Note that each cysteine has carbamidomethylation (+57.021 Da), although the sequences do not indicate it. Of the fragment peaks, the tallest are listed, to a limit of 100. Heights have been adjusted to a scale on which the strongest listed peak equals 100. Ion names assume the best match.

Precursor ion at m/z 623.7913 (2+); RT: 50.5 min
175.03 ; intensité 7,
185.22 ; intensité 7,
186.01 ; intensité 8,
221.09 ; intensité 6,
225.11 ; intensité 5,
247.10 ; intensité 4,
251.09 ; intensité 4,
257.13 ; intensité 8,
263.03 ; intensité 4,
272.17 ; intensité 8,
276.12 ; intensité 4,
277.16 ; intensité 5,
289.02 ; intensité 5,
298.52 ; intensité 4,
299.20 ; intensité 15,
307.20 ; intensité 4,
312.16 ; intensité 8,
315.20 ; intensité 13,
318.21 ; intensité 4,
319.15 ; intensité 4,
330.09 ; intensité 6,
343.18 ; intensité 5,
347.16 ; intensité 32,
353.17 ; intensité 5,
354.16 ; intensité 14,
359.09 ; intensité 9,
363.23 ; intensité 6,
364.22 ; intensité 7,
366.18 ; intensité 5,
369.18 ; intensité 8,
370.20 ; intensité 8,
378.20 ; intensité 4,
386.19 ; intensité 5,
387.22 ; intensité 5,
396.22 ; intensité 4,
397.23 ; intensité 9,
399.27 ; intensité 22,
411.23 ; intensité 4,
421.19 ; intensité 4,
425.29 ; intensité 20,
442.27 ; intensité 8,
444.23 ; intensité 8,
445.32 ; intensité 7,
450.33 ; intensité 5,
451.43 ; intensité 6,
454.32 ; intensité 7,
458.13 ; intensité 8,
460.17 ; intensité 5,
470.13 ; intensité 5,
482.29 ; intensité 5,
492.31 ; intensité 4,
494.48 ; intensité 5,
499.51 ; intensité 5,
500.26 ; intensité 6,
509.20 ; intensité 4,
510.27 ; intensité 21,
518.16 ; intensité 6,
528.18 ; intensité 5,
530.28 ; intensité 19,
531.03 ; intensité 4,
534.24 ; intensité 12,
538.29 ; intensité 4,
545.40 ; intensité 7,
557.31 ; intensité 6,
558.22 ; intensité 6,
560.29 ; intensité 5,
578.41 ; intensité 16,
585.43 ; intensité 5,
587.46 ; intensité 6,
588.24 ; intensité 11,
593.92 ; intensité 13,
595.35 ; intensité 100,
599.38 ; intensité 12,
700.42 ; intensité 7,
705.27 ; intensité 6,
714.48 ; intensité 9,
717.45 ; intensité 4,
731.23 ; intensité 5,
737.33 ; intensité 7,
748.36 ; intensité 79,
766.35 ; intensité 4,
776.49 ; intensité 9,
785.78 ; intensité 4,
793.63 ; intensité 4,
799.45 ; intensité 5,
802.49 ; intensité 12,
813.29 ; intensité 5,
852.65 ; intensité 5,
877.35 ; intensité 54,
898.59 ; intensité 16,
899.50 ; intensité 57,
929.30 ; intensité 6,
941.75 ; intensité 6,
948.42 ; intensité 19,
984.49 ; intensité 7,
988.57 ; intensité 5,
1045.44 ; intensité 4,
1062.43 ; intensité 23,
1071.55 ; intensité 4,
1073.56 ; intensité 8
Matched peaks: y2 +HR 312.16, y3 +S 399.27, y4 +M 530.28, y6 +MS 748.36, y7 +Q[+0.9840] 877.35, y8 +A 948.42, y9 +N 1062.43, y10++ +I 588.24, b2 +AI 185.22, b3 +N 299.20, b4 +A 370.20, b7 +Q[+0.9840]MS 717.45, y5-H2O 599.38, y9-NH3 1045.44, b4-NH3 353.17, b5-NH3 482.29
Shortlist:
1) AINAQ[+0.9840]MSMSHR | almost certain
Mods: deamidation on Q5; Elemental formula: C49H83N17O17S2; Mass error: +6.9 ppm; Intensity explained: 29%; Cleavages seen: 8 of 10; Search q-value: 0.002; Observed mass: 1245.568 Da

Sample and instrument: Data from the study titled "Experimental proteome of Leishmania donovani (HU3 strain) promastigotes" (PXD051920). The sample is from Leishmania donovani. Recorded for this sample: strain: HU3; material: promastigote cells; time: mid-logarithmic growth phase; medium: RPMI with 10% fetal bovine serum and hemin. Digest: trypsin. Note that the instrument was LTQ Orbitrap Velos. Fragments were measured at unit resolution, so match them within 0.5 m/z.